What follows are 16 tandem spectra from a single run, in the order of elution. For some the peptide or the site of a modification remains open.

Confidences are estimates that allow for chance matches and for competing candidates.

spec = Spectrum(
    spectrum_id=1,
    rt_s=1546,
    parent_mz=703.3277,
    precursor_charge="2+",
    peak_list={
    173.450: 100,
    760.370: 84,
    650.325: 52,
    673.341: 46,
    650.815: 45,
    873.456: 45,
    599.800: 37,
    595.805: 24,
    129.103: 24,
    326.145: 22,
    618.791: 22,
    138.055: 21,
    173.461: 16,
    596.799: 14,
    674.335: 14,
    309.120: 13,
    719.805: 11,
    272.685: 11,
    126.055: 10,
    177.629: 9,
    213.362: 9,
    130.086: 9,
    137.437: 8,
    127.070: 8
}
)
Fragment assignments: no ion series assigned
Putative peptide: unknown
Precursor neutral mass: 1404.641 Da

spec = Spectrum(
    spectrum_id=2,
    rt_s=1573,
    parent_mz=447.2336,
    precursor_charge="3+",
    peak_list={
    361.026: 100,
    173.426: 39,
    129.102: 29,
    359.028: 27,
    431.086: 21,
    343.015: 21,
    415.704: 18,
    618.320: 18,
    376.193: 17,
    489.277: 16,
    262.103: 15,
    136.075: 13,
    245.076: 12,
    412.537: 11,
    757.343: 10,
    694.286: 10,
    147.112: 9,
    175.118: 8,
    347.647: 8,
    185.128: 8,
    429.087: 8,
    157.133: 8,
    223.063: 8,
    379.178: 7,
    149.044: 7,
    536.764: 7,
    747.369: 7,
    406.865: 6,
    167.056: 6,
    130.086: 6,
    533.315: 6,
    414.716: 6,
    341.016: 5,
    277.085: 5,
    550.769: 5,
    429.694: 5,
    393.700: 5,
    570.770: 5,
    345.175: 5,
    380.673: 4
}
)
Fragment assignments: no ion series assigned
Putative peptide: unassigned
Precursor neutral mass: 1338.679 Da

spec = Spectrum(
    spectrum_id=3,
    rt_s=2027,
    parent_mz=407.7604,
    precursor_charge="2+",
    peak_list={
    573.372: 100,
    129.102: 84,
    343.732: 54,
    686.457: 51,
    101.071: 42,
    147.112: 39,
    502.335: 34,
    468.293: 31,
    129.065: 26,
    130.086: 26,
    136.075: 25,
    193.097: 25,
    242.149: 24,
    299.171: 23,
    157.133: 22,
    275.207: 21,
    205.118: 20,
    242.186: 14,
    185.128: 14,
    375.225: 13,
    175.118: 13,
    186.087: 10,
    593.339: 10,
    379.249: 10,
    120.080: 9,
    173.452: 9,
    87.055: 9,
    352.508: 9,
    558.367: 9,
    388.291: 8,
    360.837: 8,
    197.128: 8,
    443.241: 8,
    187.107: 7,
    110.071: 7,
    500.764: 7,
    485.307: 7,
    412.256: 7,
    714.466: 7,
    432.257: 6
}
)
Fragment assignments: 147.112 -> y1; 275.207 -> y2; 388.291 -> y3; 502.335 -> y4; 573.372 -> y5; 686.457 -> y6; 343.732 -> y6^2; 379.249 -> y7^2; 129.065 -> b2; 242.149 -> b3; 129.102 -> y1-H2O; 130.086 -> y1-NH3; 485.307 -> y4-NH3; 101.071 -> a2; 157.133 -> AL-CO internal; 185.128 -> AL internal; 186.087 -> AN internal; 242.186 -> LK internal; 299.171 -> LAN internal; 412.256 -> LANL internal; 87.055 -> immonium N
Putative peptide: GALANLKK
Estimated confidence: confident
Taxon: [Clostridium] asparagiforme | Precursor neutral mass: 813.506 Da

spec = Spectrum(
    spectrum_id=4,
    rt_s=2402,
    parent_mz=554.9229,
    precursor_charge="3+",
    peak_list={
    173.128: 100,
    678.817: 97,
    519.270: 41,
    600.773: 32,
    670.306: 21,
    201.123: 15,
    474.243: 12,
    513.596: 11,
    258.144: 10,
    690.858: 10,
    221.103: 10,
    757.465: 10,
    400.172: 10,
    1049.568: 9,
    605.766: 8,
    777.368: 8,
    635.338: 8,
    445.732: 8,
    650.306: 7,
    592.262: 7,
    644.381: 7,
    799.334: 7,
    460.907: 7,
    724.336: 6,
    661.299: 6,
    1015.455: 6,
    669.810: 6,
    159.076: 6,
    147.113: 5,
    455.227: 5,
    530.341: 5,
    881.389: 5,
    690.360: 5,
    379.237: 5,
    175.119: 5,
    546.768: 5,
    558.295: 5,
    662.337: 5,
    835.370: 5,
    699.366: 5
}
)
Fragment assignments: no ion series assigned
Putative peptide: none found
Precursor neutral mass: 1661.747 Da

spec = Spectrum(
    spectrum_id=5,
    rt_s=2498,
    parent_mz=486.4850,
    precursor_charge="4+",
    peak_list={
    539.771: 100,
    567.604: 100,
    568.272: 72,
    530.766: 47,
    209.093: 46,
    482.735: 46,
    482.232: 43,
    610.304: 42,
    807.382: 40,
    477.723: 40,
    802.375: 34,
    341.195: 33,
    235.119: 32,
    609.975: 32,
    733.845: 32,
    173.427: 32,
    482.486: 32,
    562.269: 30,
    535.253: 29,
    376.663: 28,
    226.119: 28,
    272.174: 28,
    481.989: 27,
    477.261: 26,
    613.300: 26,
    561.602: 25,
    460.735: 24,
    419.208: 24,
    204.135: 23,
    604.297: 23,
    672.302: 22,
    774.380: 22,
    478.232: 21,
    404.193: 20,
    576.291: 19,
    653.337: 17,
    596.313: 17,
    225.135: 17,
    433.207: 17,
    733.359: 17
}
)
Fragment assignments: no ion series assigned
Putative peptide: no confident match
Precursor neutral mass: 1941.911 Da

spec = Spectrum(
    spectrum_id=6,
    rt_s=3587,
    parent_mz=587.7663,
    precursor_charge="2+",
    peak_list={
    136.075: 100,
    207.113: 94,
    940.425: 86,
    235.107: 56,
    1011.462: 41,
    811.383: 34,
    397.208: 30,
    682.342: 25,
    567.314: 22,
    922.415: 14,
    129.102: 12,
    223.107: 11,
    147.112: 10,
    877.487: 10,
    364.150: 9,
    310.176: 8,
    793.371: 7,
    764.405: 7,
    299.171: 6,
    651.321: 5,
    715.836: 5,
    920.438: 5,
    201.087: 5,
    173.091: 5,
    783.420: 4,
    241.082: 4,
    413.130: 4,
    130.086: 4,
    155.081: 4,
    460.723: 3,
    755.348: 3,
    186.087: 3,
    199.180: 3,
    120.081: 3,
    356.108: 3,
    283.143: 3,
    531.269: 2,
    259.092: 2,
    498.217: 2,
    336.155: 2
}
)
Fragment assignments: 682.342 -> y5; 811.383 -> y6; 940.425 -> y7; 1011.462 -> y8; 235.107 -> b2; 364.150 -> b3; 793.371 -> y6-H2O; 922.415 -> y7-H2O; 207.113 -> a2; 336.155 -> a3; 173.091 -> AE-CO internal; 201.087 -> AE internal; 241.082 -> EE-H2O internal; 259.092 -> EE internal; 120.081 -> immonium F; 136.075 -> immonium Y
Putative peptide: YAEEFKAC[+58.0055]R
Estimated confidence: doubtful
Precursor neutral mass: 1173.518 Da

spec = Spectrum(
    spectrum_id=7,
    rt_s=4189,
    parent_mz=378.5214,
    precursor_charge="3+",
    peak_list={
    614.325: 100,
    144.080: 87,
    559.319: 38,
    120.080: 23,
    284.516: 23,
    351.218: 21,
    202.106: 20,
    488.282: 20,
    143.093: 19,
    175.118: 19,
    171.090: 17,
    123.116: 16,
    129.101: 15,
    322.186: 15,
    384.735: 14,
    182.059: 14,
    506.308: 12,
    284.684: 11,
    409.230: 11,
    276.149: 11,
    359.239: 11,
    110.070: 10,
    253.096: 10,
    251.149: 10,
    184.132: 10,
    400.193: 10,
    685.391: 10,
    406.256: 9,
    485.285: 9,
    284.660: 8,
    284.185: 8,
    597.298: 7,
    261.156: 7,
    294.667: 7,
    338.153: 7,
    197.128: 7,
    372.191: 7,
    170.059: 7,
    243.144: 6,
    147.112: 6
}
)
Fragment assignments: no ion series assigned
Putative peptide: not identified
Precursor neutral mass: 1132.542 Da

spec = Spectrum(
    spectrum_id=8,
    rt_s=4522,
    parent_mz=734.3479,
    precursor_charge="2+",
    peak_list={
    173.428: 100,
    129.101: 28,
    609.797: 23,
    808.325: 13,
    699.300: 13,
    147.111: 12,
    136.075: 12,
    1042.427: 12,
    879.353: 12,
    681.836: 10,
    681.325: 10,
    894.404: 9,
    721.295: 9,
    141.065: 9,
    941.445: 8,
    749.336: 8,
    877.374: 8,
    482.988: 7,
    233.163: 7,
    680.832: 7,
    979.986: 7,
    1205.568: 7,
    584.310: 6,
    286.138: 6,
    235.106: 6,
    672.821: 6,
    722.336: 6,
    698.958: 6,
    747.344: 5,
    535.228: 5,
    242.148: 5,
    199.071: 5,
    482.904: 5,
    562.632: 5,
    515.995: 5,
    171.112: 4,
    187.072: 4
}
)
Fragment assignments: 535.228 -> y5; 721.295 -> y7; 808.325 -> y8; 879.353 -> y9; 1042.427 -> y10; 136.075 -> immonium Y
Putative peptide: IALQYASGEAAC[+58.0055]GR
Estimated confidence: fairly confident
Taxon: [Clostridium] asparagiforme | Precursor neutral mass: 1466.681 Da

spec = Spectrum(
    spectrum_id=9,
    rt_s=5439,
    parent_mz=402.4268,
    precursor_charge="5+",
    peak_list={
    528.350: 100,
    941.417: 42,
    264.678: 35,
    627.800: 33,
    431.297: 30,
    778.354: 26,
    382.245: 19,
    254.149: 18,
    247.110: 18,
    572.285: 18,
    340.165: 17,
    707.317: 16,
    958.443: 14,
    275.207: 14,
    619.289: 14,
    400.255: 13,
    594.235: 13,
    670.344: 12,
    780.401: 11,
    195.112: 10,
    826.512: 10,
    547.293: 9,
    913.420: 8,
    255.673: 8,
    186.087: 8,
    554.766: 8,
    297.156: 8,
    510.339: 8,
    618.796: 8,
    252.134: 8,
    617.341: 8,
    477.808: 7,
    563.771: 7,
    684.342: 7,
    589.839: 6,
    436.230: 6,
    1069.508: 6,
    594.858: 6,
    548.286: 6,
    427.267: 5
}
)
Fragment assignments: no ion series assigned
Putative peptide: unidentified
Precursor neutral mass: 2007.098 Da

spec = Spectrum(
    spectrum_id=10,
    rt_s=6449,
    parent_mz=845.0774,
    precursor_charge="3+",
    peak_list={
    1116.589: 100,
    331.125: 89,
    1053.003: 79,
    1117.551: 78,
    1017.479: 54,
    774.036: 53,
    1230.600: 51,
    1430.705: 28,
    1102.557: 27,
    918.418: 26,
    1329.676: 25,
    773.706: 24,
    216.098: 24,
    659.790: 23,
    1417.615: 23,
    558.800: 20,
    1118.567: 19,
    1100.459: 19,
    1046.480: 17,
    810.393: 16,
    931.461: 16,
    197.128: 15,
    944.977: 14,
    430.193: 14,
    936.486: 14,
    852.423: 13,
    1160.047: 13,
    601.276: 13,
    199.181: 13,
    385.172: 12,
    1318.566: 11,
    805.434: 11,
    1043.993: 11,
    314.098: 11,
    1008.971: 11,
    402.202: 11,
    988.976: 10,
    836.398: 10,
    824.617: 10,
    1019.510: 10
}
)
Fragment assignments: 805.434 -> y7; 1116.589 -> y10; 558.800 -> y10^2; 1043.993 -> y19^2; 1318.566 -> b12; 659.790 -> b12^2; 1417.615 -> b13
Putative peptide: FEIGRDDQDANGVPDVDISITTR
Estimated confidence: tentative
Precursor neutral mass: 2532.210 Da

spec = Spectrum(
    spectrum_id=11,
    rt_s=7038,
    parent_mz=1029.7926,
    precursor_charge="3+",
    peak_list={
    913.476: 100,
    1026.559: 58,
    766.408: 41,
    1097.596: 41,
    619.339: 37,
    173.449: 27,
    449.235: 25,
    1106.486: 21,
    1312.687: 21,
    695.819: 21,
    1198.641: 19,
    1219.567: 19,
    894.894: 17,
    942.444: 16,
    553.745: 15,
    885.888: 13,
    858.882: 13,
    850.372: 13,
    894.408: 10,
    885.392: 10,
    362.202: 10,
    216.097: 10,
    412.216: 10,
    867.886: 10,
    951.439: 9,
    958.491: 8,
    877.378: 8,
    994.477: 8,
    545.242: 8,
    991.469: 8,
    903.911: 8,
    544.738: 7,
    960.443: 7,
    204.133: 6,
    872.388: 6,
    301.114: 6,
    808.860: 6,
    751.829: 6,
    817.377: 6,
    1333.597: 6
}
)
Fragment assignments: no ion series assigned
Putative peptide: unidentified
Precursor neutral mass: 3086.356 Da

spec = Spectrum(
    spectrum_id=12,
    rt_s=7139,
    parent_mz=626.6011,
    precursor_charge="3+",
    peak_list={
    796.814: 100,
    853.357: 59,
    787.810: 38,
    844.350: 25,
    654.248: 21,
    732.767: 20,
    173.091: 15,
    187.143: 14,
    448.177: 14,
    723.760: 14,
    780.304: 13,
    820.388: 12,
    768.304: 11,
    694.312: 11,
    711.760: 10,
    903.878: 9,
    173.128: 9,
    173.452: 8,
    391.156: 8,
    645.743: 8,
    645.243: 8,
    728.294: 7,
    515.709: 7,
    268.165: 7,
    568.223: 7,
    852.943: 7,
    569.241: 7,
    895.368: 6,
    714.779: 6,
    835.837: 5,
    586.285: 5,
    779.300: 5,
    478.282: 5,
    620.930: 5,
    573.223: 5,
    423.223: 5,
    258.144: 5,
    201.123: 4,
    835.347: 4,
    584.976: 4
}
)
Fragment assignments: no ion series assigned
Putative peptide: unknown
Precursor neutral mass: 1876.781 Da

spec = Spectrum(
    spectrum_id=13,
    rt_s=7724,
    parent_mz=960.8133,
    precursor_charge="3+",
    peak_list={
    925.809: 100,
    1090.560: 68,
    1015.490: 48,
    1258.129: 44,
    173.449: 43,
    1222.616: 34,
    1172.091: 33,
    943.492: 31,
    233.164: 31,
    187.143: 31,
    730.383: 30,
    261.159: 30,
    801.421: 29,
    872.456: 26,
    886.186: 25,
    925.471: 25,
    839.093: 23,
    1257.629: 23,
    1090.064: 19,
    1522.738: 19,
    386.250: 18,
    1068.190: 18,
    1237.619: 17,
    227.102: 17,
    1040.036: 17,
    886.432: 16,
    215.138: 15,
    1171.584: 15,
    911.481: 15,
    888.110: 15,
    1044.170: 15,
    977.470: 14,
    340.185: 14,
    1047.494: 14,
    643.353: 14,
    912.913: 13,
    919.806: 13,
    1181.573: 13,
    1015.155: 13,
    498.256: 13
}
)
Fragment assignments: no ion series assigned
Putative peptide: no confident match
Precursor neutral mass: 2879.418 Da

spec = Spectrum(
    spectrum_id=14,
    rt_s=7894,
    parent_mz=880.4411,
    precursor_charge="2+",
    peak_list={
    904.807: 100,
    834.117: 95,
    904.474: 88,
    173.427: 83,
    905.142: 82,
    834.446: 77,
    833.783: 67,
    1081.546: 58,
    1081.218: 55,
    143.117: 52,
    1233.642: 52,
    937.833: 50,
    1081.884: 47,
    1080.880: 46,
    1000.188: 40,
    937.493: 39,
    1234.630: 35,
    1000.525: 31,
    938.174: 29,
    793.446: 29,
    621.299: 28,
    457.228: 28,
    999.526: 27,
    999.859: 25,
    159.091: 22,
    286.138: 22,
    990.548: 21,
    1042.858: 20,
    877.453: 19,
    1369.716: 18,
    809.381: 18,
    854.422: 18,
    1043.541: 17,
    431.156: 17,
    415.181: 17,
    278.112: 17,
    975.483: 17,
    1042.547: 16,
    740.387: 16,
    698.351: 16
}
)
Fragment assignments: 877.453 -> y9; 990.548 -> y10; 278.112 -> b2
Putative peptide: NYLESYLSTAEASIAK
Estimated confidence: tentative
Precursor neutral mass: 1758.868 Da

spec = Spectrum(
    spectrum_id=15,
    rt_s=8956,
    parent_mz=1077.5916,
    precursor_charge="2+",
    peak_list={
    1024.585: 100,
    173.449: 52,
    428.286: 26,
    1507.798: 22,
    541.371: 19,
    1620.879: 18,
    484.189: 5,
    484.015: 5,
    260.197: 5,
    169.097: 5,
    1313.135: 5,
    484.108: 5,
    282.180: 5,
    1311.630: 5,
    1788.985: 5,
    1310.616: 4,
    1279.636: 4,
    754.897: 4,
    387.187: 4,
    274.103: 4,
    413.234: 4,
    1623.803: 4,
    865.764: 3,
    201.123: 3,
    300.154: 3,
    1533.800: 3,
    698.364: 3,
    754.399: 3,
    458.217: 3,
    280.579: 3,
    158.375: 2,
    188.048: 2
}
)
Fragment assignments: no ion series assigned
Putative peptide: no reliable match
Precursor neutral mass: 2153.169 Da

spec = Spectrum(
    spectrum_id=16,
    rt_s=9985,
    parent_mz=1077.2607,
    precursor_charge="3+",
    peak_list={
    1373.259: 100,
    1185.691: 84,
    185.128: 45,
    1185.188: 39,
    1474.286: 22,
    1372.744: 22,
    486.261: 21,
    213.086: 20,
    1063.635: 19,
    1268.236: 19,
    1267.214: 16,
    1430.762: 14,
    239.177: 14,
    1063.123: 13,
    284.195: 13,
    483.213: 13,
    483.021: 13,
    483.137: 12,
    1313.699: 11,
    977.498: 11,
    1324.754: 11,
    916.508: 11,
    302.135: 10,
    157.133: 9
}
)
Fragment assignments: 1063.123 -> y18^2; 1185.188 -> y20^2; 1372.744 -> y23^2; 185.128 -> b2; 284.195 -> b3; 486.261 -> b5; 157.133 -> a2; 302.135 -> VSD internal; 1185.691 -> y20^2 M+1
Putative peptide: LAVSDPDYPFPLLDLSYIKEEPLLLLQK
Estimated confidence: tentative
Precursor neutral mass: 3228.760 Da

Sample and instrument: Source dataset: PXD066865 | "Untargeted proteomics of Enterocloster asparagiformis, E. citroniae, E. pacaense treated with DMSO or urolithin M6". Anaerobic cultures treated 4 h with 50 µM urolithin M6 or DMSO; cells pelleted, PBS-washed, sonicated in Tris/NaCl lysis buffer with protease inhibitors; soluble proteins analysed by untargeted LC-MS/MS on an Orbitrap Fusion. Recorded for this sample: material: cell lysate; treatment: vehicle (DMSO); time: 4 h. Proteolysis: trypsin. Which instrument? Orbitrap Fusion.